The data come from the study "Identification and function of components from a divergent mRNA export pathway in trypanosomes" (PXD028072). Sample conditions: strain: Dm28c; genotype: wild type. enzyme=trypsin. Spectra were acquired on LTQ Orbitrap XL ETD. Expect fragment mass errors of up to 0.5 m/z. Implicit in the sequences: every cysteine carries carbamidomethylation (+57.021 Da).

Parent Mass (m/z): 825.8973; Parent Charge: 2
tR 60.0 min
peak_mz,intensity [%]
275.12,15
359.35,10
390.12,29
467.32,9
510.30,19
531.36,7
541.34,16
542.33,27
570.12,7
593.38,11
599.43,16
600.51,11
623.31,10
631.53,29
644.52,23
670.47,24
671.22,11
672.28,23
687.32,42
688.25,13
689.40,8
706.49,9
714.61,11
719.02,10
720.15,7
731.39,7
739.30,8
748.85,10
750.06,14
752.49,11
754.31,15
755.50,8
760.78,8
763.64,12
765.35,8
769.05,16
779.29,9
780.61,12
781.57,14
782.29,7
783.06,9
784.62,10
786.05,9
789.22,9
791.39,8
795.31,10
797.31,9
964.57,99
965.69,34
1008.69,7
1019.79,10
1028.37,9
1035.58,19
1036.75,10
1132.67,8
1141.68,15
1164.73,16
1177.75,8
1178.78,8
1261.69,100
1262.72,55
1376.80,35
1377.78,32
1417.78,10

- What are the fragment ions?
  510.30 is y4 | 623.31 is y5 | 754.31 is y6 | 964.57 is y8 | 1035.58 is y9 | 1164.73 is y10 | 1261.69 is y11 | 631.53 is y11++ | 1376.80 is y12 | 769.05 is y13++ | 275.12 is b2 | 390.12 is b3 | 687.32 is b6 | 1028.37 is b9 | 1417.78 is b12 | 688.25 is b6 13C | 755.50 is y6 13C | 965.69 is y8 13C | 1036.75 is y9 13C | 1262.72 is y11 13C | 1377.78 is y12 13C

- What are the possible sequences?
  NCDPEAPLMLYISK
ID confidence: very high

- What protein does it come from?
  Elongation factor 2 (TCDM_01229, V5DRS6), residues 371 to 384.